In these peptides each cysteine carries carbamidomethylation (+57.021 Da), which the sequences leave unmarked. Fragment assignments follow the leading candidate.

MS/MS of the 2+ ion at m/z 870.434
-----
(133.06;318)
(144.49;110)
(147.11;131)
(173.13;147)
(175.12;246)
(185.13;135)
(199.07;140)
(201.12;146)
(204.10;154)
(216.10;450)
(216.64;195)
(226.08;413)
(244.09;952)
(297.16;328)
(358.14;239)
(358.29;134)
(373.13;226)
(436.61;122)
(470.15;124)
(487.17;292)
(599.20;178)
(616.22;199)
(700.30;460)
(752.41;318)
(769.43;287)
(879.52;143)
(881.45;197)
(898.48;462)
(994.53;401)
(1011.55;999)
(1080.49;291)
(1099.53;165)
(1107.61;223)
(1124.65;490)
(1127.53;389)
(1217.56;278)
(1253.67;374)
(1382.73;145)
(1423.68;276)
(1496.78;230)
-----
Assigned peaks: y1 133.06, int LA 185.13, y2 204.10, a2 216.10, b2-H2O 226.08, b2 244.09, int PAQ 297.16, b3 358.14, int ENE 373.13, b4-NH3 470.15, b4 487.17, b5-NH3 599.20, b5 616.22, y7-NH3 752.41, y7 769.43, y8-NH3 881.45, y8 898.48, y9-NH3 994.53, y9 1011.55, a9 1099.53, y10-NH3 1107.61, y10 1124.65, b9 1127.53, y11 1253.67, y12 1382.73, b12 1423.68, y13 1496.78
Proposed peptide: NENEEILERPAQLAN (99%)
Modifications: none
Formula: C72H118N22O28
Calculated mass: 1738.8486 Da
Intensity explained: 78%
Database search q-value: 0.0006
Protein's organism: Homo sapiens
Neutral mass: 1738.853 Da
Peptide ends: one end was not made by the enzyme
Order not fixed by the main ion series: N1-E2, P10-Q12

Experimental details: organism=Homo sapiens. The peptides come from proteins digested with trypsin. The peptide ions were fragmented by HCD; the mass spectrometer was Q Exactive HF.